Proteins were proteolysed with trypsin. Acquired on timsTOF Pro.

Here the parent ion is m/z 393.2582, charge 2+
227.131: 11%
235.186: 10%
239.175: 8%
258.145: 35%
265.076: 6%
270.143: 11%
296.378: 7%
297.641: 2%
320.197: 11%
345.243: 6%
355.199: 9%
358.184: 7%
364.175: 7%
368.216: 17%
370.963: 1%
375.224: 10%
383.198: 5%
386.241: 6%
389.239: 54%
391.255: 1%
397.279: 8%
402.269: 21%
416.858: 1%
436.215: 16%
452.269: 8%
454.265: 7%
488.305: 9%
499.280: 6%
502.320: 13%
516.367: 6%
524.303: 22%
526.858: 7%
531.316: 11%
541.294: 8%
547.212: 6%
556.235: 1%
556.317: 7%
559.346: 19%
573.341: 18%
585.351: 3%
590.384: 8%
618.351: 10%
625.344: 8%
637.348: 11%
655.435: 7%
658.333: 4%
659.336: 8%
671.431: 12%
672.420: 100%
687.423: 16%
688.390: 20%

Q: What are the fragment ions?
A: 672.420 y6, 389.239 y3, 258.145 y2-H2O, 559.346 y5, 502.320 y4, 397.279 b4

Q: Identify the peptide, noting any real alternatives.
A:
1. IIGILEK (prob. 0.85)
2. LIGLIEK (prob. 0.05)

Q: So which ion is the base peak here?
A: Peak m/z 672.420 -> y6: the last 6 residues (IGILEK), charge 1+.